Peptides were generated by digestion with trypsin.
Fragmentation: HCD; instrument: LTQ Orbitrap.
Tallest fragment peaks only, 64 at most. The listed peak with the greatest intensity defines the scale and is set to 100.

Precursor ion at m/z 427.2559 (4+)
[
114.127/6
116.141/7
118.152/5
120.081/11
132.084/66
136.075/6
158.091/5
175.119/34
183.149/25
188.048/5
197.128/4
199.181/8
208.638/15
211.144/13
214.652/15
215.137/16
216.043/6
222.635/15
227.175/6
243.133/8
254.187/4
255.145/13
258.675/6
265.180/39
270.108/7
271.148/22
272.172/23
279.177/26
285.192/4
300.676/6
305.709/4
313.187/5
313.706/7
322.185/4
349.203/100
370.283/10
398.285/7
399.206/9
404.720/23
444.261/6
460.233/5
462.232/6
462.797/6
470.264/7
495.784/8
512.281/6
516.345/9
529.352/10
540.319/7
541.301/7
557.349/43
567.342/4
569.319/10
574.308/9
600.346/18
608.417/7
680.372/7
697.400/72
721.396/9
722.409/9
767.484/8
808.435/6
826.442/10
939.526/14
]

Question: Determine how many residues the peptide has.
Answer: 14 residues in total.

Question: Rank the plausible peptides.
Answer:
* (me2)-MK(me2)QLPILEPGDK(me2)PR (fairly confident)

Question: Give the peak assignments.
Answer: {"175.12": "y1", "272.17": "y2", "214.65": "y3(2+)", "600.35": "y5", "300.68": "y5(2+)", "697.40": "y6", "349.20": "y6(2+)", "826.44": "y7", "939.53": "y8", "470.26": "y8(2+)", "444.26": "b3", "222.64": "b3(2+)", "557.35": "b4", "279.18": "b4(2+)", "767.48": "b6", "158.09": "y1-NH3", "255.15": "y2-NH3", "680.37": "y6-NH3", "808.44": "y7-H2O", "404.72": "y7-H2O(2+)", "540.32": "b4-NH3", "132.08": "a1", "529.35": "a4", "183.15": "internal LP-CO", "199.18": "internal IL-CO", "211.14": "internal LP", "215.14": "internal LE-CO", "227.18": "internal IL", "243.13": "internal LE", "254.19": "internal K(me2)P", "270.11": "internal PGD", "285.19": "internal K(me2)Q"}

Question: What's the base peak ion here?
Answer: m/z 349.203 = y6(2+); the last 6 residues (PGDKPR), charge 2+.

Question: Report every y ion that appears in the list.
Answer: y1, y2, y3, y5, y6, y7 and y8.

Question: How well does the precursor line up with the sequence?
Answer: Using the theoretical m/z of 427.2563, one obtains an error of -0.9 ppm.